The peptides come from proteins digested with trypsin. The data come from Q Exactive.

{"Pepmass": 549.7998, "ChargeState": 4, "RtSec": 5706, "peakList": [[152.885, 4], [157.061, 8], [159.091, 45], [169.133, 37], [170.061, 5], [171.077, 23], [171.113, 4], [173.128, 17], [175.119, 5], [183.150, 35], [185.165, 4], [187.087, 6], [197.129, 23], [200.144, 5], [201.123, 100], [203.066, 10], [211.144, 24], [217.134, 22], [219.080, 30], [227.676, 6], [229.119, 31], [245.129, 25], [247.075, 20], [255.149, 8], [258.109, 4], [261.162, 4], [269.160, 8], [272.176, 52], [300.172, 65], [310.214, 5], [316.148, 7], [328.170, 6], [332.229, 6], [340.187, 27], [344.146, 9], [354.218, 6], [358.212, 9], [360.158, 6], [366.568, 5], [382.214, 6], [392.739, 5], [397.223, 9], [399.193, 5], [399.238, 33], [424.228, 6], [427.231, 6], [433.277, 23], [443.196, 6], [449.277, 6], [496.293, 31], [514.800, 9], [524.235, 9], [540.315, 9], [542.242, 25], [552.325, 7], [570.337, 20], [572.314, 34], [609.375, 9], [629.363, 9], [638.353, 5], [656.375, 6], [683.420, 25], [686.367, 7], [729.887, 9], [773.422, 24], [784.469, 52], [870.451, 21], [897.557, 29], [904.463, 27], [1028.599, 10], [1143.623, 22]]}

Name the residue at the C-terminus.
Lysine (K)

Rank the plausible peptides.
WIVPLESDIDMLTLHTGKK (confidence 99%)

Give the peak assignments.
- internal DI-CO, 201.123
- b2+, 300.172
- a2+, 272.176
- y7+, 784.469
- Imm-W, 159.091
- internal VP-CO, 169.133
- internal PL-CO, 183.150
- y10++, 572.314
- b3+, 399.238
- b4+, 496.293
- internal DI, 229.119
- internal DM-CO, 219.080
- y8+, 897.557
- internal PLE, 340.187
- internal PLESD, 542.242
- y6+, 683.420
- internal PL, 211.144
- internal VP, 197.129
- y4+, 433.277
- y10+, 1143.623
- internal DM, 247.075
- y5+, 570.337
- internal SD, 203.066
- y9+, 1028.599
- y9++, 514.800
- internal DID, 344.146
- b5+, 609.375
- y13++, 729.887
- y12++, 686.367
- y5-H2O+, 552.325
- internal SDI, 316.148
- y3+, 332.229
- y8++, 449.277
- internal IDM, 360.158
- internal HTGK, 424.228
- internal IVP, 310.214
- y7++, 392.739

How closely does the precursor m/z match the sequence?
The m/z should be 549.7988 in theory, so the error is +1.8 ppm.

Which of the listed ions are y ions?
y3, y4, y5, y6, y7, y8, y9, y10, y12 and y13.

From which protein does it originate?
ATPase (MXAN_3976, Q1D5B7), residues 412 to 430.

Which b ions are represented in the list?
b2, b3, b4 and b5.